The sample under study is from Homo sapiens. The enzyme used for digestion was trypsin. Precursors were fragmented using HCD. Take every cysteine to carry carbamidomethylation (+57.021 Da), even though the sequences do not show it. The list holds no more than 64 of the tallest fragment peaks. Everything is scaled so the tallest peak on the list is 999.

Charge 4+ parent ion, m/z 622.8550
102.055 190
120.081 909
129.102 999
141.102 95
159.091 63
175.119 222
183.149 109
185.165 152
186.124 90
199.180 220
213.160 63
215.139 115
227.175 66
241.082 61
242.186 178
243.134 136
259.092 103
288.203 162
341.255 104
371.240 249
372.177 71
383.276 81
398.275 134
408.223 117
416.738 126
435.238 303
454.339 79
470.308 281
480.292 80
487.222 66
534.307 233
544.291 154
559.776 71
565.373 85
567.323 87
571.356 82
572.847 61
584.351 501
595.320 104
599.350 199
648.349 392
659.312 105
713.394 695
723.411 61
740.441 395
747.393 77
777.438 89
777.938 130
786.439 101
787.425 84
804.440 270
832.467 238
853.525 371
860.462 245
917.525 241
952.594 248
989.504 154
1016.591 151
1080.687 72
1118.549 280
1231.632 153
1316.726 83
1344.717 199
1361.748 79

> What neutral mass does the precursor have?
2487.391 Da [(m/z − 1.00728) × 4].

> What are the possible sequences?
{"IIRSENFEELLKVLGVNVM(ox)LR": 0.99}

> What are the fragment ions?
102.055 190 imm E
120.081 909 imm F
129.102 999 unknown
141.102 95 unknown
159.091 63 unknown
175.119 222 y1
183.149 109 unknown
185.165 152 int. VL-CO
186.124 90 unknown
199.180 220 a2
213.160 63 int. VL
215.139 115 int. EL-CO
227.175 66 b2
241.082 61 int. EE-H2O
242.186 178 int. LK
243.134 136 int. EL
259.092 103 int. EE
288.203 162 y2
341.255 104 int. LKV
371.240 249 y3-CH4SO
372.177 71 int. EEL
383.276 81 b3
398.275 134 int. KVLG
408.223 117 unknown
416.738 126 unknown
435.238 303 y3
454.339 79 int. LLKV
470.308 281 b4
480.292 80 unknown
487.222 66 unknown
534.307 233 y4
544.291 154 unknown
559.776 71 b9^2
565.373 85 unknown
567.323 87 unknown
571.356 82 a5
572.847 61 y10^2
584.351 501 y5-CH4SO
595.320 104 unknown
599.350 199 b5
648.349 392 y5
659.312 105 unknown
713.394 695 b6
723.411 61 unknown
740.441 395 y7-CH4SO
747.393 77 unknown
777.438 89 b13-H2O^2
777.938 130 b13-H2O^2 13C
786.439 101 b13^2
787.425 84 unknown
804.440 270 y7
832.467 238 a7
853.525 371 y8-CH4SO
860.462 245 b7
917.525 241 y8
952.594 248 y9-CH4SO
989.504 154 b8
1016.591 151 y9
1080.687 72 y10-CH4SO
1118.549 280 b9
1231.632 153 b10
1316.726 83 a11
1344.717 199 b11
1361.748 79 unknown